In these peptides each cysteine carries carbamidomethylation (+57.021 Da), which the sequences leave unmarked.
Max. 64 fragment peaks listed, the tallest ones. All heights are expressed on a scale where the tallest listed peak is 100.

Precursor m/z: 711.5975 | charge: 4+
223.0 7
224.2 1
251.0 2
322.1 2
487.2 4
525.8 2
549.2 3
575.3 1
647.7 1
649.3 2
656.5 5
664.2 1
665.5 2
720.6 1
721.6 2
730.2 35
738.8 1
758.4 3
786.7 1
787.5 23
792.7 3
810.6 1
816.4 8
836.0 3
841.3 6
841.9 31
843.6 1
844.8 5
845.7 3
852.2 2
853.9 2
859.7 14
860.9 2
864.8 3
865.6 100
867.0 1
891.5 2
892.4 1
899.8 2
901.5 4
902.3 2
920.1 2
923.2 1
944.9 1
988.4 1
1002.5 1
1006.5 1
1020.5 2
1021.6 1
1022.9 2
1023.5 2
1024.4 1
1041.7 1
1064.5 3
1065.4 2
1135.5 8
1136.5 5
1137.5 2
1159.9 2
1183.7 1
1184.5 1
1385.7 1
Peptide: SYAYSLRNSLDDPNLKDKVDASDKE (confidence 0.99)
Modified residues: none; Monoisotopic mass: 2842.3621 Da; Error: -0.4 ppm; Share of listed intensity explained: 65%; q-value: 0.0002; Observed mass: 2842.361 Da
Interpreted peaks:
223.0 7 a2
224.2 1 unknown
251.0 2 b2
322.1 2 unknown
487.2 4 y13^3
525.8 2 unknown
549.2 3 y5
575.3 1 unknown
647.7 1 unknown
649.3 2 unknown
656.5 5 unknown
664.2 1 unknown
665.5 2 unknown
720.6 1 unknown
721.6 2 unknown
730.2 35 y13^2
738.8 1 unknown
758.4 3 unknown
786.7 1 unknown
787.5 23 y14^2
792.7 3 unknown
810.6 1 unknown
816.4 8 unknown
836.0 3 unknown
841.3 6 b7
841.9 31 y22^3
843.6 1 unknown
844.8 5 y15^2
845.7 3 unknown
852.2 2 unknown
853.9 2 unknown
859.7 14 unknown
860.9 2 unknown
864.8 3 unknown
865.6 100 y23^3
867.0 1 unknown
891.5 2 unknown
892.4 1 unknown
899.8 2 unknown
901.5 4 y16^2
902.3 2 unknown
920.1 2 unknown
923.2 1 unknown
944.9 1 unknown
988.4 1 unknown
1002.5 1 unknown
1006.5 1 unknown
1020.5 2 unknown
1021.6 1 unknown
1022.9 2 unknown
1023.5 2 unknown
1024.4 1 unknown
1041.7 1 unknown
1064.5 3 unknown
1065.4 2 unknown
1135.5 8 unknown
1136.5 5 unknown
1137.5 2 unknown
1159.9 2 unknown
1183.7 1 unknown
1184.5 1 unknown
1385.7 1 unknown

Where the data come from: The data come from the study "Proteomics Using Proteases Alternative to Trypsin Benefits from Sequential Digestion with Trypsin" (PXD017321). The sample originates from Schizosaccharomyces pombe OY26. Sample details: strain: oy26; material: whole cell lysate; extract: in-gel digest with GluC. Protease: Glu-C. Tandem mass spectra were obtained on LTQ Orbitrap Elite by means of CID fragmentation. The fragment scans are low resolution (about ±0.5 m/z).